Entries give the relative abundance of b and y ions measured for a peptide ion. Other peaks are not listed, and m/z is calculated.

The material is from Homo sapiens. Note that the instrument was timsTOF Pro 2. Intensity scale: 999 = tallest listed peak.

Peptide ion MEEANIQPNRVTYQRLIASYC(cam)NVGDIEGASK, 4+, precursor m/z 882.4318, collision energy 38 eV
261.09 999 b2
390.13 707 b3
438.23 796 y9++
461.17 520 b4
604.33 528 y6
719.36 179 y7
776.38 528 y8
1189.60 585 b20++
1269.61 552 b21++
1282.62 577 b11

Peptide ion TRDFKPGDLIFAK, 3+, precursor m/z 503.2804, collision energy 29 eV
324.68 524 b5++
365.22 375 y3
373.18 949 b3
373.20 466 b6++
382.22 375 y7++
401.71 362 b7++
430.75 999 y8++
459.23 520 b8++
478.30 353 y4
494.79 41 y9++
515.77 163 b9++
520.25 619 b4
572.31 967 b10++
591.39 199 y5
625.84 534 y11++
645.85 642 b11++
648.35 307 b5
681.36 353 b12++
706.41 258 y6
763.43 325 y7
802.42 330 b7
860.49 371 y8
917.45 235 b8
1030.53 515 b9

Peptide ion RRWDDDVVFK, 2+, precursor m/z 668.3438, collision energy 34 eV
294.18 874 y2
492.32 500 y4
607.34 624 y5
614.32 515 b4
722.37 429 y6
729.34 476 b5
844.37 601 b6
943.44 804 b7
1023.48 999 y8
1042.51 390 b8
1189.57 921 b9

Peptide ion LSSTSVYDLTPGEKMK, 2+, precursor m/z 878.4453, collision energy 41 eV
389.20 588 b4
406.25 823 y3
476.24 521 b5
575.30 676 b6
592.31 353 y5
689.37 595 y6
738.37 999 b7
790.41 176 y7
853.39 301 b8
903.50 176 y8
966.48 235 b9
1018.52 191 y9
1067.53 536 b10
1164.58 154 b11
1181.59 676 y10
1280.66 404 y11

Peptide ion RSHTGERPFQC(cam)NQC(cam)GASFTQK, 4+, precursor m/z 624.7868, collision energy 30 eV
275.17 268 y2
376.22 183 y3
381.20 203 b3
449.71 331 y8++
513.74 405 y9++
523.29 128 y4
570.76 354 y10++
598.80 999 b10++
610.32 437 y5
678.81 685 b11++
681.36 217 y6
735.84 454 b12++
738.38 768 y7
799.87 337 b13++
879.88 368 b14++
898.41 451 y8
908.39 174 b15++
943.91 528 b16++
979.44 248 y16++
1026.47 220 y9
1060.96 357 b18++

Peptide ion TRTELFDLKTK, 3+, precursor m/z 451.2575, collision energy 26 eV
244.63 523 b4++
245.17 466 y4++
248.16 285 y2
359.20 369 b3
374.70 362 b6++
376.22 570 y6++
376.26 245 y3
488.25 885 b4
489.34 278 y4
497.28 335 y8++
601.33 999 b5
603.33 375 b10++
604.37 623 y5
748.40 355 b6
751.43 422 y6
863.43 319 b7
864.52 322 y7
976.51 319 b8